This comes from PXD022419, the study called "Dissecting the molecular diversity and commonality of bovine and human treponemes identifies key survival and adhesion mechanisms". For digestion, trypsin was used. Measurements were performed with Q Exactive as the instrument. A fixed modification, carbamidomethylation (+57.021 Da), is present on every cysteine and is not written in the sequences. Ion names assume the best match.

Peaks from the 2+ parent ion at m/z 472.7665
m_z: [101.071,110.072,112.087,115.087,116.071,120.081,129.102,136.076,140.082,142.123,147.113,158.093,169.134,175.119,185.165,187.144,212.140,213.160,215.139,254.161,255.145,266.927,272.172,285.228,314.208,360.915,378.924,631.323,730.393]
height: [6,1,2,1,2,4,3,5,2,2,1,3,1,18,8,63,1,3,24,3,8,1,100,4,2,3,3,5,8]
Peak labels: imm(R-NH3) 112.087 | y1-NH3 158.093 | y1 175.119 | internal LV-CO 185.165 | a2 187.144 | internal LV 213.160 | b2 215.139 | y2-H2O 254.161 | y2-NH3 255.145 | y2 272.172 | b3 314.208 | y5 631.323 | y6 730.393
Candidates, best first:
- TLVIMDPR (confidence 99%)
PTMs: none
Formula: C41H73N11O12S
Calculated monoisotopic mass: 943.5161 Da
Explained intensity: 86%
Backbone bonds with an ion: 4 of 7
From protein: ABC transporter, substrate-binding protein, thiB family (FUT82_04110, A0A0B7GV61)
Neutral mass: 943.518 Da